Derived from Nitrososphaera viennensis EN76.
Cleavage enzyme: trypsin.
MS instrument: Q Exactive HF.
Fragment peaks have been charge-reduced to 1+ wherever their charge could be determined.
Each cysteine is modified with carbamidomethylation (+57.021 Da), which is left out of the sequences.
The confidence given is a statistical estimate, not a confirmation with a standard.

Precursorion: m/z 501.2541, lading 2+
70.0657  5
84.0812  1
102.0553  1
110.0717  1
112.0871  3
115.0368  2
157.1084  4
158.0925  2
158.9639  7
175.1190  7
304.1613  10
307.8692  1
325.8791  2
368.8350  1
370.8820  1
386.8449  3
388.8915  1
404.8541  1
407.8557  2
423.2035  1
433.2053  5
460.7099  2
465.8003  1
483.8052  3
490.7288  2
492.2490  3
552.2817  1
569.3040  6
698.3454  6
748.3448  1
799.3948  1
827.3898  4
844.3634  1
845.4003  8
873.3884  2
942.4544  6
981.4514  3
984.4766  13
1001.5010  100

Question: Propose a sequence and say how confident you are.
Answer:
1. RPLSDEER 99%

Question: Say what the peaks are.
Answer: 175.1190 = y1; 304.1613 = y2; 433.2053 = y3; 748.3448 = y6; 845.4003 = y7; 423.2035 = y7(2+); 569.3040 = b5; 698.3454 = b6; 827.3898 = b7; 157.1084 = y1-H2O; 158.0925 = y1-NH3; 552.2817 = b5-NH3; 799.3948 = a7; 492.2490 = precursor-H2O(2+); 1001.5010 = precursor; 70.0657 = Imm-P; 102.0553 = Imm-E; 112.0871 = Imm-R-NH3

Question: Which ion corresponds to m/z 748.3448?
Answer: m/z 748.3448 is y6: the last 6 residues (LSDEER), charge 1+.

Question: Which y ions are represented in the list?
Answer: y1, y2, y3, y6 and y7.